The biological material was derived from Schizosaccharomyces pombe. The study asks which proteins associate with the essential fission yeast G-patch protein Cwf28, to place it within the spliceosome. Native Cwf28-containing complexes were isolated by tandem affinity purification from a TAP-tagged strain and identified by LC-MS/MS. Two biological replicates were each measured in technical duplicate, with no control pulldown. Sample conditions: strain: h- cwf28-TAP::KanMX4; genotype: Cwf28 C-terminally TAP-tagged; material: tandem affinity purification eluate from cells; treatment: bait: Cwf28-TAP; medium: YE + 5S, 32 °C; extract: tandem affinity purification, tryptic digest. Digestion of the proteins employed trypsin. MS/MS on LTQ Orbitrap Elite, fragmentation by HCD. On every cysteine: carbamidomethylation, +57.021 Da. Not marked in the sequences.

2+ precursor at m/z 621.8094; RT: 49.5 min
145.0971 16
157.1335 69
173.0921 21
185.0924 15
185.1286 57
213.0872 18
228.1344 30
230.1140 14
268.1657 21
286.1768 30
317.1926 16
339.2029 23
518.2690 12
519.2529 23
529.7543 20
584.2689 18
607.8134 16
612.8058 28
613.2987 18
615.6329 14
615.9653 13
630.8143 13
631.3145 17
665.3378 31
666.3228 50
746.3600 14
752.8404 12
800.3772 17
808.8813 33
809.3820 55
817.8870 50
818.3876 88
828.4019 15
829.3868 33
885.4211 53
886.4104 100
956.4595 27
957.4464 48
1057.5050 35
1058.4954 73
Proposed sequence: AITAGYFSN[Deamidated]AAR
Confidence: high
Not ruled out: n/a
PTMs: deamidation on N9 | Formula: C55H83N15O18 | Monoisotopic mass: 1241.6041 Da | Precursor mass error: +0.2 ppm | Matched intensity: 52% | Bonds covered: 7 of 11 | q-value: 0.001 | Protein match: Pre-mRNA-splicing factor ATP-dependent RNA helicase-like protein cdc28 (cdc28, Q10752) | Residues: 962-973 | Species: Schizosaccharomyces pombe | Measured neutral mass: 1241.604 Da
Fragment annotation:
m/z 145.0971: int TA-CO
m/z 157.1335: a2
m/z 173.0921: int TA
m/z 185.1286: b2
m/z 230.1140: int TAG
m/z 268.1657: b3-H2O
m/z 286.1768: b3
m/z 317.1926: y3
m/z 339.2029: b4-H2O
m/z 519.2529: y5
m/z 529.7543: y10(2+)
m/z 612.8058: parent-H2O(2+)
m/z 613.2987: parent-NH3(2+)
m/z 666.3228: y6
m/z 829.3868: y7
m/z 886.4104: y8
m/z 957.4464: y9
m/z 1058.4954: y10